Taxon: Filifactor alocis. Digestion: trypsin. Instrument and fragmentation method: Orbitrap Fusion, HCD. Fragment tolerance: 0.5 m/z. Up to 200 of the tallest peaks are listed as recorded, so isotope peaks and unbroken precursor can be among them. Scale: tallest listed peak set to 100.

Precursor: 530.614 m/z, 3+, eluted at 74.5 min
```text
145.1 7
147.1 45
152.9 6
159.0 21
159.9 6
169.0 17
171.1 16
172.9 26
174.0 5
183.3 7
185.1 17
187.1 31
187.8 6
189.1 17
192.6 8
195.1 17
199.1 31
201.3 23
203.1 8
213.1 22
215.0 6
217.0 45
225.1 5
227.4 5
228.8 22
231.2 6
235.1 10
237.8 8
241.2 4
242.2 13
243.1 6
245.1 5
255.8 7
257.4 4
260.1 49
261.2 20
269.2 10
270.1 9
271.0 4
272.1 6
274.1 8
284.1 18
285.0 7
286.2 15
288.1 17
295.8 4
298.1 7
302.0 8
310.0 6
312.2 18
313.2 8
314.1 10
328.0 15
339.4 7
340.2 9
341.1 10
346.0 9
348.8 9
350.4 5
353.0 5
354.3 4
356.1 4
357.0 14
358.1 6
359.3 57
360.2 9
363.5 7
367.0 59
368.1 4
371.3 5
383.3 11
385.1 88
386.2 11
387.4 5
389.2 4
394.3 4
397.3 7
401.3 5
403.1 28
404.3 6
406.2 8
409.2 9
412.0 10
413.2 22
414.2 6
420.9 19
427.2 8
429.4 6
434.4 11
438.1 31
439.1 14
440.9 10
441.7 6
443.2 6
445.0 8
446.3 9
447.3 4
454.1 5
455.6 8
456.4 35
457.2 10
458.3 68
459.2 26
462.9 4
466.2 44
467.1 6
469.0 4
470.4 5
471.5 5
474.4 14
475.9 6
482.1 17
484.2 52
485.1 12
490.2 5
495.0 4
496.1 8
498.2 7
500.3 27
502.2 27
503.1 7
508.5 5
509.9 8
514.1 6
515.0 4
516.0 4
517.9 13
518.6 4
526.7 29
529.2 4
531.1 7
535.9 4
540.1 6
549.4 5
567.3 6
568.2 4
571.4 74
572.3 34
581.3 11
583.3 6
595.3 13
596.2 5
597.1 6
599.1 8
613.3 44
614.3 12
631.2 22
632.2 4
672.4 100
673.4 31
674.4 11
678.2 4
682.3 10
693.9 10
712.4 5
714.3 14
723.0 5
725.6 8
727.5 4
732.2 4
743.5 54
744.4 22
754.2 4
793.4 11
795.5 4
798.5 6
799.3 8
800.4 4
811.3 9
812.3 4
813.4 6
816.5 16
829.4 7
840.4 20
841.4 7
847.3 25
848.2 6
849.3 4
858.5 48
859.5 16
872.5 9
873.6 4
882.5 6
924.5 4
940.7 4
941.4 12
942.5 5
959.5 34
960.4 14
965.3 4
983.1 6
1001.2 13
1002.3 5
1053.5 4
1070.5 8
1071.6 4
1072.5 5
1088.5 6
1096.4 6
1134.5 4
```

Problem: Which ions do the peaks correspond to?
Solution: y1 = 147.1, y2 = 260.1, y3 = 359.3, y4 = 458.3, y5 = 571.4, y5(2+) = 286.2, y6 = 672.4, y7 = 743.5, y8 = 858.5, y9 = 959.5, y10 = 1088.5, b2 = 187.1, b3 = 302.0, b4 = 403.1, b5 = 502.2, b6 = 631.2, b7 = 732.2, b7(2+) = 367.0, b8 = 847.3, y2-H2O = 242.2, b3-H2O = 284.1, b4-H2O = 385.1, b5-H2O = 484.2, b7-H2O = 714.3, a3 = 274.1, y3 13C = 360.2, b4-H2O 13C = 386.2, y4 13C = 459.2, b5-H2O 13C = 485.1, b5 13C = 503.1, y5 13C = 572.3, b6 13C = 632.2, y6 13C = 673.4, y7 13C = 744.4, b8 13C = 848.2, y8 13C = 859.5, y9 13C = 960.4

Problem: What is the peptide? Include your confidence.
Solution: EGDTVETDATLVVLK, probability 0.99